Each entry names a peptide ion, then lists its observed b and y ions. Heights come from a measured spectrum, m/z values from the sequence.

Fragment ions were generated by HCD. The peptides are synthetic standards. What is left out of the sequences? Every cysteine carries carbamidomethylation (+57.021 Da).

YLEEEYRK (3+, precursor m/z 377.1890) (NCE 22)
147.113 20 y1
233.642 40 y3(2+)
277.155 70 b2
298.164 30 y4(2+)
303.214 20 y2
362.685 70 y5(2+)
427.206 599 y6(2+)
466.277 60 y3
483.748 999 y7(2+)
595.320 80 y4
724.362 150 y5
853.405 40 y6

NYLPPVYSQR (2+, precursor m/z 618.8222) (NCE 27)
278.114 240 b2
375.201 40 y6(2+)
391.198 350 b3
423.727 589 y7(2+)
480.269 20 y8(2+)
553.273 20 y4
749.394 120 y6
846.447 999 y7
847.435 180 b7
959.531 110 y8

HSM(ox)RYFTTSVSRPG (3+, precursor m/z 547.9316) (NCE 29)
173.092 187 y2
225.098 187 b2
264.621 31 b4(2+)
329.193 62 y3
346.153 62 b5(2+)
352.190 31 y7(2+)
416.225 234 y4
419.687 187 b6(2+)
470.211 219 b7(2+)
515.294 203 y5
520.735 172 b8(2+)
564.251 78 b9(2+)
602.326 453 y6
613.785 31 b10(2+)
635.831 62 y11(2+)
703.373 375 y7
709.348 265 y12(2+)
735.351 47 b12(2+)
752.864 999 y13(2+)
804.421 203 y8
838.366 31 b6
951.489 31 y9
1114.553 31 y10

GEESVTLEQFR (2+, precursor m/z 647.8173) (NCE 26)
175.119 60 y1
187.071 260 b2
316.114 100 b3
403.146 90 b4
502.214 160 b5
554.785 30 y9(2+)
579.289 140 y4
692.373 190 y5
793.420 999 y6
892.489 150 y7
979.521 210 y8
1108.563 80 y9

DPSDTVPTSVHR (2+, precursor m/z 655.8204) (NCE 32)
175.119 60 y1
213.087 70 b2
300.119 120 b3
312.178 30 y2
348.693 30 y6(2+)
411.246 10 y3
415.146 70 b4
498.278 20 y4
516.194 120 b5
599.326 30 y5
615.262 70 b6
696.379 999 y6
795.447 110 y7
896.495 120 y8
1011.522 80 y9
1098.554 80 y10

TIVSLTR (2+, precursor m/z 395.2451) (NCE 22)
215.139 310 b2
288.179 30 y5(2+)
314.207 30 b3
389.251 30 y3
476.283 230 y4
575.351 999 y5

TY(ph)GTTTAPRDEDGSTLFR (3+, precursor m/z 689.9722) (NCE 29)
175.119 30 y1
345.085 360 b2
402.106 80 b3
503.154 70 b4
646.815 210 y11(2+)
680.373 120 y6
682.334 170 y12(2+)
732.857 210 y13(2+)
783.381 290 y14(2+)
833.905 150 y15(2+)
862.416 999 y16(2+)
924.442 20 y8
983.931 180 y17(2+)
1039.469 20 y9

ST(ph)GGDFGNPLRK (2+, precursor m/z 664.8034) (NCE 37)
147.113 110 y1
269.053 20 b2
303.214 110 y2
342.711 20 y6(2+)
416.245 130 y7(2+)
416.298 50 y3
473.759 30 y8(2+)
502.270 40 y9(2+)
513.351 909 y4
530.780 70 y10(2+)
627.394 270 y5
684.415 999 y6
831.484 709 y7
946.510 180 y8
1003.532 300 y9
1060.553 300 y10